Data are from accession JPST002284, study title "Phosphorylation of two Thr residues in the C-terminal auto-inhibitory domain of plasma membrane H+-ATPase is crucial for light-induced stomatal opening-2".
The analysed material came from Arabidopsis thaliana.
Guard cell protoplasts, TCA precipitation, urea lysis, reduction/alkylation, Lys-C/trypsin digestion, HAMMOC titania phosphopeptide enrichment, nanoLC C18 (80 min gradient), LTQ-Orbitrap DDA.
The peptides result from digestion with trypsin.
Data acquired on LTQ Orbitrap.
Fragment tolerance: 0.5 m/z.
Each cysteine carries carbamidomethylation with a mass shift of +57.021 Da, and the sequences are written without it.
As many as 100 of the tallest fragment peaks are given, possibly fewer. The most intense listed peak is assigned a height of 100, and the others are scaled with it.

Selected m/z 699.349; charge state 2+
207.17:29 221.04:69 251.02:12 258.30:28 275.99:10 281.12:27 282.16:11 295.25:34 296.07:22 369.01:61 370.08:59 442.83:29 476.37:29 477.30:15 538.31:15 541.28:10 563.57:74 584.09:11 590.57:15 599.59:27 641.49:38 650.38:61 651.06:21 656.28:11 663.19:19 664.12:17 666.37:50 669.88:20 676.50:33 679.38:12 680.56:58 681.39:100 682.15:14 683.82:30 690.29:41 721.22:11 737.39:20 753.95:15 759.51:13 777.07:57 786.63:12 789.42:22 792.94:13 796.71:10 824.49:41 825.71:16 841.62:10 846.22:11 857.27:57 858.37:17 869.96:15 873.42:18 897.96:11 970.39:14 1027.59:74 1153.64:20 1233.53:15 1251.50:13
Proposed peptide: AEGLGLT[Phospho]LSSLEK
Match confidence: 0.98
PTMs: phosphorylation on T7 | Share of listed intensity explained: 36% | Bonds covered: 8 of 12 | Protein match: Transmembrane protein, putative (DUF1118) (RIQ2, Q94F10) | Location: 102-114 | Observed mass: 1396.683 Da | Order not shown by the fragments: A1-E2, G3-L4, S10-E12
Explained peaks: b3 or y2-H2O at 258.30; y4 at 476.37; b6 at 541.28; y5 at 563.57; y11++ at 599.59; precursor-H3PO4++ at 650.38; y6 at 676.50; precursor-H2O++ at 690.29; b8-H3PO4 at 737.39; y7-H3PO4 at 759.51; b9-H3PO4 at 824.49; y7 at 857.27; y7 isotope at 858.37; y8 at 970.39; y9 at 1027.59; b12-H3PO4 at 1153.64; b12-H2O at 1233.53; b12 at 1251.50